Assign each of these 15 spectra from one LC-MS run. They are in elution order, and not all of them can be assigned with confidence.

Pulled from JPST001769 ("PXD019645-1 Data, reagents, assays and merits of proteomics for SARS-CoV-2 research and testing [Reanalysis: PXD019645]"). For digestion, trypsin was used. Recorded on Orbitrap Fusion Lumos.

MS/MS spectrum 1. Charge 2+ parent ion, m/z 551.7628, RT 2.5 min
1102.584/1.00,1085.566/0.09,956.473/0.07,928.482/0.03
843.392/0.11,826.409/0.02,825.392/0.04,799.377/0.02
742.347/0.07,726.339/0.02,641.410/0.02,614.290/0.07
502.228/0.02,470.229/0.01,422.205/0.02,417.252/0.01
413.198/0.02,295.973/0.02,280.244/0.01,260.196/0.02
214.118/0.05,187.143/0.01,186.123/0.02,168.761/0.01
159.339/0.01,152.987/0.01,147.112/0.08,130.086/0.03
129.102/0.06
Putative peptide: no confident match

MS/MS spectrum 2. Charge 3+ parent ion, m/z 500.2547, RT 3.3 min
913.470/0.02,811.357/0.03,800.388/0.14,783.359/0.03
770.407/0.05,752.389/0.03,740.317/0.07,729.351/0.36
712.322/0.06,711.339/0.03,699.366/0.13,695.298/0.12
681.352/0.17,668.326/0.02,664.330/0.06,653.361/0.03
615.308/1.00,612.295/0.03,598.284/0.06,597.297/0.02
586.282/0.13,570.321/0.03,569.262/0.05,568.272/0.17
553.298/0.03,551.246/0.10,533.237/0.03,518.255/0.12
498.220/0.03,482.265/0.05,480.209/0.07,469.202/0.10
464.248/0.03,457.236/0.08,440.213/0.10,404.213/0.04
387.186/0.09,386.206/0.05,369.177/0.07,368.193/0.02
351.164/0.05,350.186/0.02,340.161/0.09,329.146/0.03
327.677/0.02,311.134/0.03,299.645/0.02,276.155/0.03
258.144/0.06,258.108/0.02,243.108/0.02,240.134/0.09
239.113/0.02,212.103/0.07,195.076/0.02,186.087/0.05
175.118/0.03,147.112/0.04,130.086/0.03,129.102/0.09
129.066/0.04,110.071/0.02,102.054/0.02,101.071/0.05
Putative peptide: no confident match

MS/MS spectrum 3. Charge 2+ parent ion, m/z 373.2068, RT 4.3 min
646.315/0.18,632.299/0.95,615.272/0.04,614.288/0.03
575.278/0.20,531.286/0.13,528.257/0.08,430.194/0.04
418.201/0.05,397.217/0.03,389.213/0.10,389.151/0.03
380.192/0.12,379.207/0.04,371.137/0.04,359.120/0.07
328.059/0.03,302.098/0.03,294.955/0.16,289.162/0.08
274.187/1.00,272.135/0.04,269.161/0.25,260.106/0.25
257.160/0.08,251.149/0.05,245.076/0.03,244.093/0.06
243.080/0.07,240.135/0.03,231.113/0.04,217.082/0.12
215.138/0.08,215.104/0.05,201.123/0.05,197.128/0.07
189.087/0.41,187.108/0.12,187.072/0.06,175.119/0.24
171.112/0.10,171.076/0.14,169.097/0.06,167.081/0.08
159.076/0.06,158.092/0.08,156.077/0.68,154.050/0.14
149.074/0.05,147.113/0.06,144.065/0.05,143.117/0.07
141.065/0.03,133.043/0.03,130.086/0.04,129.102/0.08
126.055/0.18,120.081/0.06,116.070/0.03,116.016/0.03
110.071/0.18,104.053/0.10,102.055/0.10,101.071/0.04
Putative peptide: not identified

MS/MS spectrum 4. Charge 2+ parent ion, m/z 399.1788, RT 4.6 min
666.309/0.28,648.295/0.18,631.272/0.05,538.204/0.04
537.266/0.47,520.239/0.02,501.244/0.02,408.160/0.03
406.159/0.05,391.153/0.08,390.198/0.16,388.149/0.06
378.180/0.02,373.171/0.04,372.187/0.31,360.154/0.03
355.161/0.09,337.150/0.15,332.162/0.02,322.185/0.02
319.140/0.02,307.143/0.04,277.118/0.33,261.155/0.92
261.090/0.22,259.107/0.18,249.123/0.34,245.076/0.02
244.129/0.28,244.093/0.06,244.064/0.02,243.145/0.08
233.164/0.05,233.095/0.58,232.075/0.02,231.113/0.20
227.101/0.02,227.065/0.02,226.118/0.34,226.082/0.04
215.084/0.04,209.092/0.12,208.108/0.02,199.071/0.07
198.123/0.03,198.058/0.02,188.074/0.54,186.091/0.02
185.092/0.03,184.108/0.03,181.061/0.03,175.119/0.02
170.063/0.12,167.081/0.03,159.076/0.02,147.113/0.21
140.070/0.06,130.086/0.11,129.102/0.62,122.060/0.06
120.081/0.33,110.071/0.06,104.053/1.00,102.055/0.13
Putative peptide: no confident match

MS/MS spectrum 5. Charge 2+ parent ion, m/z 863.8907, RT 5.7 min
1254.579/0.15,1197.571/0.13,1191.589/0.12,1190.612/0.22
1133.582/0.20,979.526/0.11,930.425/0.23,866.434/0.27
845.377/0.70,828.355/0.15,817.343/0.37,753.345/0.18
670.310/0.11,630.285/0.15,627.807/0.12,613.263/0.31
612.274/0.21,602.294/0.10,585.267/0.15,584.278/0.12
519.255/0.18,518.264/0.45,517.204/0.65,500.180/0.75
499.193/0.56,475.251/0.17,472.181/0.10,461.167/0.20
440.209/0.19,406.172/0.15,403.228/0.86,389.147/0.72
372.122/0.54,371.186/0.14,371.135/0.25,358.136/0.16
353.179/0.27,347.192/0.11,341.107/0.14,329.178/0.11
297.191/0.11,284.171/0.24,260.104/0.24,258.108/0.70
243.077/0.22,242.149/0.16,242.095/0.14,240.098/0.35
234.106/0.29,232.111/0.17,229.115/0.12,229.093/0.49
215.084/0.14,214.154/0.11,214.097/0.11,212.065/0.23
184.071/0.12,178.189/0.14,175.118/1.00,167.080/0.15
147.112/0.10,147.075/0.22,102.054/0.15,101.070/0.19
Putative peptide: NNEDGPGLIM[Oxidation]EEQHK
ID confidence: highly likely
Alternatives: none
Theoretical neutral mass: 1725.7628 Da | Backbone bonds with an ion: 9 of 14 | Order not fixed by the main ion series: P6-L8, E11-Q13
Assignments: 101.070 is immonium Q, 102.054 is immonium E, 147.112 is y1, 212.065 is b2-NH3, 229.093 is b2, 284.171 is y2, 341.107 is b3-NH3, 358.136 is b3, 627.807 is y11++, 670.310 is y5, 753.345 is y6-CH4SO, 817.343 is y6, 866.434 is y7-CH4SO, 930.425 is y7, 1133.582 is y10-CH4SO, 1190.612 is y11-CH4SO, 1197.571 is y10

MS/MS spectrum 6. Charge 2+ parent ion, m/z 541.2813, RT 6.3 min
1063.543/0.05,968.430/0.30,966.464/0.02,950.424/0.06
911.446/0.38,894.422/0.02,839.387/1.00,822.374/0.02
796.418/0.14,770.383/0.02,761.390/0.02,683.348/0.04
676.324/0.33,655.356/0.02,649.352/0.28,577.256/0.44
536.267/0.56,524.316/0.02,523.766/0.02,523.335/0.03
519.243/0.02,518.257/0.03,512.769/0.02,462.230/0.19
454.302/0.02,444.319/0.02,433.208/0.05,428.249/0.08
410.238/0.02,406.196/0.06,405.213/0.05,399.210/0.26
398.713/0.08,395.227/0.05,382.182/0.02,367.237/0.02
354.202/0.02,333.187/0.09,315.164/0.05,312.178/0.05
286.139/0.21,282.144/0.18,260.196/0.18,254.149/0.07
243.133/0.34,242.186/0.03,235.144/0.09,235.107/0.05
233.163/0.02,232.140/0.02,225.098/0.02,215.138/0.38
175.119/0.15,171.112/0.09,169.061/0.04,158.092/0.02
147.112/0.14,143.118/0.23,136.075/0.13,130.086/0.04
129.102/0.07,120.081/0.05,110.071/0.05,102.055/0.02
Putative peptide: GLDFLHSHR
ID confidence: almost certain
Alternatives: none
Theoretical neutral mass: 1080.5465 Da | Backbone bonds with an ion: 8 of 8 | Order not fixed by the main ion series: none
Assignments: 110.071 is immonium H, 120.081 is immonium F, 143.118 is a2, 158.092 is y1-NH3, 171.112 is b2, 175.119 is y1, 286.139 is b3, 312.178 is y2, 382.182 is y3-NH3, 398.713 is y6++, 399.210 is y3, 405.213 is a4, 433.208 is b4, 512.769 is y8++, 518.257 is y4-H2O, 519.243 is y4-NH3, 536.267 is y4, 649.352 is y5, 655.356 is a6, 683.348 is b6, 770.383 is b7, 796.418 is y6, 894.422 is y7-NH3, 911.446 is y7

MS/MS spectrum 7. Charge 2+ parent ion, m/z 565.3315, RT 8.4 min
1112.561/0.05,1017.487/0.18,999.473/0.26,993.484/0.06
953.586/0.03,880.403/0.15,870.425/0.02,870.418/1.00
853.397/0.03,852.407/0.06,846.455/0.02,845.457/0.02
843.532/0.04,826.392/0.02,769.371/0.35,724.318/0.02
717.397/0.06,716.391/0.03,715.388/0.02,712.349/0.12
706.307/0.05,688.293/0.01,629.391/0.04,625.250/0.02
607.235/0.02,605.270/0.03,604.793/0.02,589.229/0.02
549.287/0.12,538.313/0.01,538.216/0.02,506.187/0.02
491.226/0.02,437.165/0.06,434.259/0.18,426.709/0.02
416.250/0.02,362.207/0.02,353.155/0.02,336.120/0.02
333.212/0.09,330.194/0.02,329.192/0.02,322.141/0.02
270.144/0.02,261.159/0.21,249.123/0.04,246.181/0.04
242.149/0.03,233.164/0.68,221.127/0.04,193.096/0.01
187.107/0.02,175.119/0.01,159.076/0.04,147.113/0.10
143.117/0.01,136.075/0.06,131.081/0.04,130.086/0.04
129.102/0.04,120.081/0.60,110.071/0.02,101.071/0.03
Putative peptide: SAQTILQLQK
ID confidence: less likely
Alternatives: none
Assignments: 101.071 is immonium Q, 129.102 is y1-H2O, 130.086 is y1-NH3, 131.081 is a2, 147.113 is y1, 159.076 is b2, 629.391 is y5, 843.532 is y7, 953.586 is y8-H2O

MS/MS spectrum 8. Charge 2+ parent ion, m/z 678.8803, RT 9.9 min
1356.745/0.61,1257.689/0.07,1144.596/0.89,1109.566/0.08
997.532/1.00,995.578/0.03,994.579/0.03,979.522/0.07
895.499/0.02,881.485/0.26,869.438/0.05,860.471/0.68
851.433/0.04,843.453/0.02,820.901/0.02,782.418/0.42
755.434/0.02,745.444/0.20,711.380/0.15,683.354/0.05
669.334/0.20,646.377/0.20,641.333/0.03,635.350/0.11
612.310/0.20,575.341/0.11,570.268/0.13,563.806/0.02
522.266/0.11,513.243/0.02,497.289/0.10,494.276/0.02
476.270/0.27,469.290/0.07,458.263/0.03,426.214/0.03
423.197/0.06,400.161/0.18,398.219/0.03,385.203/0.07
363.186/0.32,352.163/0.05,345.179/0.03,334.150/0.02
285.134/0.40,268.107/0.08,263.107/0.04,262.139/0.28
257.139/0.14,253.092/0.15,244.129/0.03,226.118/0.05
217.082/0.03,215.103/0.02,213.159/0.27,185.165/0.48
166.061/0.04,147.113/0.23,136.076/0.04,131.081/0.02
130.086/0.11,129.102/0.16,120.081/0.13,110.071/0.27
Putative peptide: VIFHDVAVLTDK
ID confidence: almost certain
Alternatives: none
Theoretical neutral mass: 1355.7449 Da | Backbone bonds with an ion: 11 of 11 | Order not fixed by the main ion series: none
Assignments: 110.071 is immonium H, 120.081 is immonium F, 129.102 is y1-H2O, 130.086 is y1-NH3, 147.113 is y1, 185.165 is a2, 213.159 is b2, 215.103 is internal DV, 217.082 is internal TD, 244.129 is y2-H2O, 253.092 is internal HD, 257.139 is internal FH-CO, 262.139 is y2, 285.134 is internal FH, 345.179 is y3-H2O, 352.163 is internal HDV, 363.186 is y3, 398.219 is internal IFH, 400.161 is internal FHD, 423.197 is internal HDVA, 458.263 is y4-H2O, 469.290 is a4, 476.270 is y4, 497.289 is b4, 513.243 is internal IFHD, 575.341 is y5, 612.310 is b5, 646.377 is y6, 711.380 is b6, 745.444 is y7, 782.418 is b7, 860.471 is y8, 881.485 is b8, 979.522 is y9-H2O, 994.579 is b9, 995.578 is b9 isotope, 997.532 is y9, 1144.596 is y10, 1257.689 is y11, 1356.745 is p

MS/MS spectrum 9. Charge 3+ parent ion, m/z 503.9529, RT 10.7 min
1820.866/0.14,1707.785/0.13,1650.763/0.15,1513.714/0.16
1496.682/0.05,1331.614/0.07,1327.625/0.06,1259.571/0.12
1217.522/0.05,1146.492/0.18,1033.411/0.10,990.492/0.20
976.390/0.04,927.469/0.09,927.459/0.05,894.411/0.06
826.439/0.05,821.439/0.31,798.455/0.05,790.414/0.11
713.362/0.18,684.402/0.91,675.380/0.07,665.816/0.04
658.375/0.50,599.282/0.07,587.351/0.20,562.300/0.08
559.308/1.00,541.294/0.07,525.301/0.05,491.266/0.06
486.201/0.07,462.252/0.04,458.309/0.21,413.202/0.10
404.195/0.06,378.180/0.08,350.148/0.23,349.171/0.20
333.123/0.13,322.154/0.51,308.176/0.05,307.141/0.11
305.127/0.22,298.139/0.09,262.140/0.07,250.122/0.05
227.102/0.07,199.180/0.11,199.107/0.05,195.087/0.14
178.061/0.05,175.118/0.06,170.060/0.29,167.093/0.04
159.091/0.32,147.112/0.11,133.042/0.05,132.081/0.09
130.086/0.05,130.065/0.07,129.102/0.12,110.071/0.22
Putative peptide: KVPEAMGLPEAVLR
ID confidence: almost certain
Alternatives: none
Theoretical neutral mass: 1508.8385 Da | Backbone bonds with an ion: 6 of 13 | Order not fixed by the main ion series: K1-A5, M6-G7, A11-L13
Assignments: 175.118 is y1, 458.309 is y4, 462.252 is b9++, 525.301 is b5, 587.351 is y5, 684.402 is y6, 713.362 is b7, 798.455 is a8, 826.439 is b8

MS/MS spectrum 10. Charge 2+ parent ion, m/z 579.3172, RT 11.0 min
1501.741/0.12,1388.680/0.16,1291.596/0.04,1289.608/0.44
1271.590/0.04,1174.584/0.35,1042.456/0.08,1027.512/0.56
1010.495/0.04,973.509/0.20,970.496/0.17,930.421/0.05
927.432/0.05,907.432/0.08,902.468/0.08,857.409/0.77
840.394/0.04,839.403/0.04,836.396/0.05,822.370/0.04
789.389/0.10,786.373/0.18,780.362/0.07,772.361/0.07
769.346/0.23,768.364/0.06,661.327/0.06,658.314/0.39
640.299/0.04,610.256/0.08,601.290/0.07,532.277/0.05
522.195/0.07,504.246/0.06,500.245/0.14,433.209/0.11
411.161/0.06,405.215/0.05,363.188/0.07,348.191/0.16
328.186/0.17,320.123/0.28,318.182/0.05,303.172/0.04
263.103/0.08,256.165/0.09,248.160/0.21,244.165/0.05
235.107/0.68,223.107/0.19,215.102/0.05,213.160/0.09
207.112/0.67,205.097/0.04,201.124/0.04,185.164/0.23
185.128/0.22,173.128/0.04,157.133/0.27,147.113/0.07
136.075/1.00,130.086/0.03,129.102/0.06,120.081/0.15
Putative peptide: ALAIQNWVDK
ID confidence: highly likely
Alternatives: none
Theoretical neutral mass: 1156.6241 Da | Backbone bonds with an ion: 5 of 9 | Order not fixed by the main ion series: A1-L2, N6-D9
Assignments: 129.102 is y1-H2O, 130.086 is y1-NH3, 147.113 is y1, 157.133 is a2, 185.128 is b2, 256.165 is b3, 661.327 is y5, 772.361 is y6-NH3, 789.389 is y6, 902.468 is y7, 973.509 is y8

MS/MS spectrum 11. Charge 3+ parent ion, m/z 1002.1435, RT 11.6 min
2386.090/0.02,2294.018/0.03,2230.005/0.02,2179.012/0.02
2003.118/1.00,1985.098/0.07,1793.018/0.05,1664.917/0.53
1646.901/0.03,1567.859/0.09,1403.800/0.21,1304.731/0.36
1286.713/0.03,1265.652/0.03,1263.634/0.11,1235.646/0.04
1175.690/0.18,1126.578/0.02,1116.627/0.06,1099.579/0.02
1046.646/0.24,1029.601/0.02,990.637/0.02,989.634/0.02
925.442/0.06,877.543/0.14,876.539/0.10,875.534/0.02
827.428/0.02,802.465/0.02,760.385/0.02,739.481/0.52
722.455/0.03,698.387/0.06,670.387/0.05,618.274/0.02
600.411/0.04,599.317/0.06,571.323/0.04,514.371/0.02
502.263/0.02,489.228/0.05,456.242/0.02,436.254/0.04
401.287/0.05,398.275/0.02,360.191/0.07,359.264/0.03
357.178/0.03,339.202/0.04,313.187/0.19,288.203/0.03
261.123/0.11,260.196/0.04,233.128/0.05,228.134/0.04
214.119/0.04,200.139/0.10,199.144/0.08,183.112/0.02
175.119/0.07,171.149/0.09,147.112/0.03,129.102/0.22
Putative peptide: VVNIEGVDSNM[Oxidation]C[Carbamidomethyl]C[Carbamidomethyl]GTHVSNLSDLQVIK
ID confidence: highly likely
Alternatives: none
Theoretical neutral mass: 3003.4100 Da | Backbone bonds with an ion: 10 of 26 | Order not fixed by the main ion series: I4-V7, D8-V17, N19-L20, S21-D22, L23-Q24
Assignments: 129.102 is y1-H2O, 147.112 is y1, 171.149 is a2, 199.144 is b2, 260.196 is y2, 313.187 is b3, 359.264 is y3, 600.411 is y5, 802.465 is y7, 1029.601 is y9, 1116.627 is y10, 2230.005 is y20-CH4SO, 2294.018 is y20

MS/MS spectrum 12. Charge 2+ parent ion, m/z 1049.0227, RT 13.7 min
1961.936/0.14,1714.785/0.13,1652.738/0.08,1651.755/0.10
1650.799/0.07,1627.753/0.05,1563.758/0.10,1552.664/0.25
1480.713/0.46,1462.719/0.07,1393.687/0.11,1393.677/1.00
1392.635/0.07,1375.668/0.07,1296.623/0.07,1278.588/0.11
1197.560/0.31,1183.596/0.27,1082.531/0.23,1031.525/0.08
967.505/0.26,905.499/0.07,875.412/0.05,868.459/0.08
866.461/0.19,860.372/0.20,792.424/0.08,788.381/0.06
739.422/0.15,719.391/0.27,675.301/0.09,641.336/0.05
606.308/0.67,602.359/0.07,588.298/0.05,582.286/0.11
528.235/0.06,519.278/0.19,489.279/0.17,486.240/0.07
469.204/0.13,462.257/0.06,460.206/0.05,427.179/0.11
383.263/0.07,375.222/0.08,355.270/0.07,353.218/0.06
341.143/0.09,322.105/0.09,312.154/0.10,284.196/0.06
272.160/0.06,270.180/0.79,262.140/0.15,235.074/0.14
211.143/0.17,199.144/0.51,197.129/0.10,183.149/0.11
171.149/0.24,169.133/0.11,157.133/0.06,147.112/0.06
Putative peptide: VVALSM[Oxidation]SPVDDTFISGSLDK
ID confidence: almost certain
Alternatives: none
Theoretical neutral mass: 2096.0347 Da | Backbone bonds with an ion: 18 of 19 | Order not fixed by the main ion series: none
Assignments: 147.112 is y1, 169.133 is internal PV-CO, 171.149 is a2, 197.129 is internal PV, 199.144 is b2, 235.074 is internal SM[Oxidation], 262.140 is y2, 270.180 is b3, 272.160 is internal ALS, 284.196 is internal VAL, 312.154 is internal PVD, 322.105 is internal SM[Oxidation]S, 355.270 is a4, 375.222 is y3, 383.263 is b4, 427.179 is internal PVDD, 462.257 is y4, 519.278 is y5, 588.298 is y6-H2O, 606.308 is y6, 675.301 is internal PVDDTF, 719.391 is y7, 866.461 is y8, 967.505 is y9, 1082.531 is y10, 1197.560 is y11, 1296.623 is y12, 1375.668 is y13-H2O, 1393.687 is y13, 1462.719 is y14-H2O, 1480.713 is y14, 1563.758 is y15-CH4SO, 1627.753 is y15, 1714.785 is y16

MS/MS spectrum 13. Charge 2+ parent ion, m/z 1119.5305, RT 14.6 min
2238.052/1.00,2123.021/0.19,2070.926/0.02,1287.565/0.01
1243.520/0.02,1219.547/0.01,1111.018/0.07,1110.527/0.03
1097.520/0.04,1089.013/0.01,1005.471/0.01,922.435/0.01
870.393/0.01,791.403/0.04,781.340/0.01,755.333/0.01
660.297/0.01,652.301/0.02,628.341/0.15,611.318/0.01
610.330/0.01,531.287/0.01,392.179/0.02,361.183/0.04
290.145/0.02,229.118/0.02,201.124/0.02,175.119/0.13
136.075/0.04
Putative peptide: no peptide assigned

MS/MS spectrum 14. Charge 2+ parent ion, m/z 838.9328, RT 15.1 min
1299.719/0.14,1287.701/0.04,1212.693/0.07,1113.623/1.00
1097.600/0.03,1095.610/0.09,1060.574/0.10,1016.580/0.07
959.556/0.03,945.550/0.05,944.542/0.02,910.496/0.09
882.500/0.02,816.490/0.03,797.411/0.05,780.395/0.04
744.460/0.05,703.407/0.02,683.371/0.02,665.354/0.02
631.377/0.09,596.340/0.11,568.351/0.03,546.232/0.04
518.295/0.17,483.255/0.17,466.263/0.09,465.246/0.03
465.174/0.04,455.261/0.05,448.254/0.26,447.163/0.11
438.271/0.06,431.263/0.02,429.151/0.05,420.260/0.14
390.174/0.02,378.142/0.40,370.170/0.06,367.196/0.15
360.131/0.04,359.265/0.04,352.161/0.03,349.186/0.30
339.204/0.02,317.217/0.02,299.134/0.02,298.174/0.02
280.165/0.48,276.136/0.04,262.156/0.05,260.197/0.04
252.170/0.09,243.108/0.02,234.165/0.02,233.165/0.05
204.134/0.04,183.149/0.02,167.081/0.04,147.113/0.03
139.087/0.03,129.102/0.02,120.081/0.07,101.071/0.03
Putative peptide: no reliable match

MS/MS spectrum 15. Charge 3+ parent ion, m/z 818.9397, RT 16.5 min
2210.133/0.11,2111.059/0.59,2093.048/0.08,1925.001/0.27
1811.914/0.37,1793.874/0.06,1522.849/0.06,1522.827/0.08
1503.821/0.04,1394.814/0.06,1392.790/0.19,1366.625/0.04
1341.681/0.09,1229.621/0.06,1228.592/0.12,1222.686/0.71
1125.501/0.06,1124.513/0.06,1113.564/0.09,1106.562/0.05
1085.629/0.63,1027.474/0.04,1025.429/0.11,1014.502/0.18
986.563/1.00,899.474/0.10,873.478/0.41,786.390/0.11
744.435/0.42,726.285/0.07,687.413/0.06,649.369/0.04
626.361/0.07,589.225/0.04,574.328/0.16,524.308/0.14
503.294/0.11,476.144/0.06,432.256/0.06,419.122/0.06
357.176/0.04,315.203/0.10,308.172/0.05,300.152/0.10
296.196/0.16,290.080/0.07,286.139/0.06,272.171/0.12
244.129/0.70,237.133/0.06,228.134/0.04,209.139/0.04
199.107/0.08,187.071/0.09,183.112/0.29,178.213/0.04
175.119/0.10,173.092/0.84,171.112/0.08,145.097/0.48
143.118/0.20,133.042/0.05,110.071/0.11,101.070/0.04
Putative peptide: unassigned